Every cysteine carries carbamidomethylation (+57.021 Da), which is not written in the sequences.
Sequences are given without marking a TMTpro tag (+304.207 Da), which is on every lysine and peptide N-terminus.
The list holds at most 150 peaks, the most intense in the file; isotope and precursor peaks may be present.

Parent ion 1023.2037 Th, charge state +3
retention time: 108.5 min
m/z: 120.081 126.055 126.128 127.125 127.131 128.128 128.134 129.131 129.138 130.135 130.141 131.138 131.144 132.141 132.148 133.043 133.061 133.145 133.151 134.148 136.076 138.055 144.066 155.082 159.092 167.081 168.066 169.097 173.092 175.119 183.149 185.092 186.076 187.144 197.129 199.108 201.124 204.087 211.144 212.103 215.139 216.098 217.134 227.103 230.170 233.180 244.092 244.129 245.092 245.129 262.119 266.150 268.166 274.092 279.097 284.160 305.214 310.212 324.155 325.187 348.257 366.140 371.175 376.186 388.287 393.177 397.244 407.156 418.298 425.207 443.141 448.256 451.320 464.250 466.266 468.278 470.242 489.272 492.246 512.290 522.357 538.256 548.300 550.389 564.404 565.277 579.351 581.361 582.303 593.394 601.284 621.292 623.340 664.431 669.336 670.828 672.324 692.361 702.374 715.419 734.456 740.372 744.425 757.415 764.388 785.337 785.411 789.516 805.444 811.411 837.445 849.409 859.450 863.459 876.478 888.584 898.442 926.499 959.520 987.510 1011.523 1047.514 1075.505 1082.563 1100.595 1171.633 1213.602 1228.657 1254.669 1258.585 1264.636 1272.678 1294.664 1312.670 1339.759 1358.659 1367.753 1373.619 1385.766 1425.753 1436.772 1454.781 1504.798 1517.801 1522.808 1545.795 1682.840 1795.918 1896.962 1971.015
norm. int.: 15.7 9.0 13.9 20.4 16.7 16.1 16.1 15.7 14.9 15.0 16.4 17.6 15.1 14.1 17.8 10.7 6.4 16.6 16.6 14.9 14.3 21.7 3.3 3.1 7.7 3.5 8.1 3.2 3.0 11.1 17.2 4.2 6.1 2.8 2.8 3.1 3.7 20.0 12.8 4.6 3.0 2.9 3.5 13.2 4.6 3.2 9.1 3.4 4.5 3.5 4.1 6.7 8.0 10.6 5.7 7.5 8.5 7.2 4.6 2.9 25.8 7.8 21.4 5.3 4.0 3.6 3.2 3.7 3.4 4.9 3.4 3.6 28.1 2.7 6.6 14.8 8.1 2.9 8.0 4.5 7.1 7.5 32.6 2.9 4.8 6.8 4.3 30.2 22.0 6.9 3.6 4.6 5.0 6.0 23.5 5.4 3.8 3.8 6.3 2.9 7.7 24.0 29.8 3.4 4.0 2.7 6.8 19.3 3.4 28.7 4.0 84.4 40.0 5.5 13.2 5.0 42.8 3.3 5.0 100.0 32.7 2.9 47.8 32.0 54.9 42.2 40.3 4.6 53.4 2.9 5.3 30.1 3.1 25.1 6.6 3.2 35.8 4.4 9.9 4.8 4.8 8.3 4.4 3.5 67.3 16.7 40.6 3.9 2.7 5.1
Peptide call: YLYDQLATICPIVMALSAASPFYR
Match confidence: 99%
Mods: only the fixed ones
Monoisotopic mass: 3066.5883 Da
Mass error: +0.3 ppm
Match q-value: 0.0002
Protein match: Glutamate--cysteine ligase catalytic subunit (Gclc, P19468)
Location: 264-287
Species: Rattus norvegicus
Neutral mass: 3066.589 Da
Order taken from the database: P21-Y23
Labelled peaks:
175.119  y1 +R
582.303  y4 +PFY
669.336  y5 +S
740.372  y6 +A
811.411  y7 +A
898.442  y8 +S
1011.523  y9 +L
1082.563  y10 +A
1213.602  y11 +M
1312.670  y12 +V
1425.753  y13 +I
1522.808  y14 +P
1682.840  y15 +C
1795.918  y16 +I
1896.962  y17 +T
468.278  b1 +Y
581.361  b2 +L
744.425  b3 +Y
859.450  b4 +D
987.510  b5 +Q
1100.595  b6 +L
1171.633  b7 +A
1272.678  b8 +T
1385.766  b9 +I
1545.795  b10 +C
565.277  y4-NH3
1294.664  y12-H2O
1504.798  y14-H2O
1254.669  b8-H2O
1367.753  b9-H2O
959.520  a5
1517.801  a10
155.082  internal-AT-H2O
167.081  internal-SP-H2O
173.092  internal-AT
183.149  internal-PI-CO
185.092  internal-SP
187.144  internal-TI-CO
197.129  internal-TI-H2O
201.124  internal-LS
211.144  internal-PI
215.139  internal-TI
216.098  internal-DQ-CO
217.134  internal-PF-CO
244.092  internal-DQ
245.129  internal-PF
279.097  internal-YD
310.212  internal-PIV
371.175  internal-ICP
407.156  internal-YDQ
470.242  internal-CPIV
512.290  internal-PIVMA
120.081  immonium F
133.043  immonium C(cam)
136.076  immonium Y
305.214  whole tag
126.128  tag reporter
127.125  tag reporter
127.131  tag reporter
128.128  tag reporter
128.134  tag reporter
129.131  tag reporter
129.138  tag reporter
130.135  tag reporter
130.141  tag reporter
131.138  tag reporter
131.144  tag reporter
132.141  tag reporter
132.148  tag reporter
133.145  tag reporter
133.151  tag reporter
134.148  tag reporter

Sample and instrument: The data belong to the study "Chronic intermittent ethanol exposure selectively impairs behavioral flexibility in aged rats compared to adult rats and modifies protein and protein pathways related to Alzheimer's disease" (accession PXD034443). Source organism: Rattus norvegicus. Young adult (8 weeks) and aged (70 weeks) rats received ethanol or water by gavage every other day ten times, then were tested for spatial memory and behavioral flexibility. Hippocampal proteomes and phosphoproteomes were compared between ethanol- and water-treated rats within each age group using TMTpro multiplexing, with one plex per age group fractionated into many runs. Sample details: material: hippocampus; time: young adult (8 weeks old at start); tmt mix: ethanol gavage and water gavage rats; fraction: 8. Cleavage enzyme: trypsin. Spectrometer: Q Exactive HF.